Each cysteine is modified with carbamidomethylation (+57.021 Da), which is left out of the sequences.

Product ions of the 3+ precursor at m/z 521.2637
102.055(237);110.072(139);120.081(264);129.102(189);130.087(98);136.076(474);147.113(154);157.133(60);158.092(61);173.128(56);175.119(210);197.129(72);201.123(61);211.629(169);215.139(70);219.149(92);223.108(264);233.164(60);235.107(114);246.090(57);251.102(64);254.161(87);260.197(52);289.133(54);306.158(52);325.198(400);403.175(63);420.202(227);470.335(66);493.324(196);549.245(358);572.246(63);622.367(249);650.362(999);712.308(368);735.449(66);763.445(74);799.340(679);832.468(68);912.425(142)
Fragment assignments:
ion	m/z
y1+	175.119
y2+	306.158
y3+	420.202
y4+	549.245
y5+	712.308
y6+	799.340
y7+	912.425
b2+	254.161
b3+	325.198
b4++	211.629
b6+	650.362
b7+	763.445
y1-NH3+	158.092
y2-NH3+	289.133
y3-NH3+	403.175
b8-H2O+	832.468
a6+	622.367
a7+	735.449
internal-IS-CO	173.128
internal-PV	197.129
internal-IS	201.123
internal-SY-CO	223.108
internal-NM	246.090
internal-SY	251.102
Imm-E	102.055
Imm-Y	136.076
Candidate peptides:
1) RPAPVEISYENMR | 0.99
Mods: none; Elemental formula: C67H108N20O21S; Mass error: -1.7 ppm; Matched intensity: 78%

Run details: Sample from Homo sapiens. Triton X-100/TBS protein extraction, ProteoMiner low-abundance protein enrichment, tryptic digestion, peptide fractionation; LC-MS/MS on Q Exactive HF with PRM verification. Sample details: material: liver tissue; method: LC-MS/MS, Q Exactive HF. How were the ions fragmented? By HCD.